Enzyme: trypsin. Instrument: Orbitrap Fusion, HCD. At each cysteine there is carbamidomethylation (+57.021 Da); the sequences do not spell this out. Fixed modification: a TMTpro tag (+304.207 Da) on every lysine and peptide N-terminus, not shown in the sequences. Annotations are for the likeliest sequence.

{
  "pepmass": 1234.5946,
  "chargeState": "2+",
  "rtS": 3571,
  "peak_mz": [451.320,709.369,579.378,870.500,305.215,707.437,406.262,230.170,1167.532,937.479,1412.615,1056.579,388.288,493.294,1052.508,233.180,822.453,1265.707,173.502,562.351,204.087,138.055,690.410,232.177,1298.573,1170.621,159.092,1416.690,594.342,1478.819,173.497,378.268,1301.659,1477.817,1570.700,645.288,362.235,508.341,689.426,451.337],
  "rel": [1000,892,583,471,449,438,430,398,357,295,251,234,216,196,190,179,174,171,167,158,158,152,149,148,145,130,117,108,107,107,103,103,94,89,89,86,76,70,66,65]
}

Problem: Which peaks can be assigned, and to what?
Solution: 159.092 is imm. W | 305.215 is intact tag | 378.268 is a1 | 406.262 is b1 | 451.320 is y1 | 493.294 is b2 | 562.351 is y2-NH3 | 579.378 is y2 | 594.342 is b3 | 689.426 is y3-H2O | 690.410 is y3-NH3 | 707.437 is y3 | 709.369 is b4 | 822.453 is b5 | 870.500 is y4 | 937.479 is b6 | 1052.508 is b7 | 1056.579 is y5 | 1167.532 is b8 | 1170.621 is y6 | 1298.573 is b9 | 1301.659 is y7 | 1412.615 is b10 | 1416.690 is y8

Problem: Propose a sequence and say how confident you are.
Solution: TSTDIDDDMNWYQQK (prob. 99%)

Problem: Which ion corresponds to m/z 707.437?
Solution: The signal at m/z 707.437 is annotated y3: the last 3 residues (QQK), charge 1+.

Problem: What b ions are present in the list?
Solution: b1, b2, b3, b4, b5, b6, b7, b8, b9 and b10.

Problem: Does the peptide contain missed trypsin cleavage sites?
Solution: No site was missed.

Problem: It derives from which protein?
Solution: Ig-like domain-containing protein (ENSRNOG00000064041, A0A8I6AQD7), residues 25 to 39.